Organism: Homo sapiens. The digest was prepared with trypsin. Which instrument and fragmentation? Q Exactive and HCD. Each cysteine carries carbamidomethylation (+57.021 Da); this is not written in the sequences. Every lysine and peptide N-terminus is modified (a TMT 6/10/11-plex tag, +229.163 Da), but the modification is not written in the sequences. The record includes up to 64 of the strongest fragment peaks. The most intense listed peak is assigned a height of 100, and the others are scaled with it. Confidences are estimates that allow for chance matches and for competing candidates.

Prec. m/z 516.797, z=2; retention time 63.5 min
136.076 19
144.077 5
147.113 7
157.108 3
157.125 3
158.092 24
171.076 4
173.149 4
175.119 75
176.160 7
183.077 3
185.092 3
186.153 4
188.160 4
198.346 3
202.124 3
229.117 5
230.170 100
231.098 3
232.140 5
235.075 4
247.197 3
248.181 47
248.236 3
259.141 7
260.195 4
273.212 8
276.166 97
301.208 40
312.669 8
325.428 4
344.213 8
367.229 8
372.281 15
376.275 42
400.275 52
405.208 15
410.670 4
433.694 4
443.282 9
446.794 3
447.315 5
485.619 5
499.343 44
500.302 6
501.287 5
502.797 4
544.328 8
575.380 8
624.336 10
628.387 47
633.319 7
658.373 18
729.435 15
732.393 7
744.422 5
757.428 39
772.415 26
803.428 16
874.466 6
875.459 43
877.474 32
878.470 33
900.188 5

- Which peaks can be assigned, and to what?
  157.108 y1-H2O, 158.092 y1-NH3, 175.119 y1, 229.117 internal VE, 230.170 whole tag, 231.098 internal ET, 259.141 y2-NH3, 273.212 a1, 276.166 y2, 301.208 b1, 372.281 a2, 400.275 b2, 405.208 y3, 499.343 b3, 628.387 b4, 633.319 y5, 729.435 a5, 732.393 y6, 757.428 b5

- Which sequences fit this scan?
  1. AVVEETR	98%

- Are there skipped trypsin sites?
  No site was missed.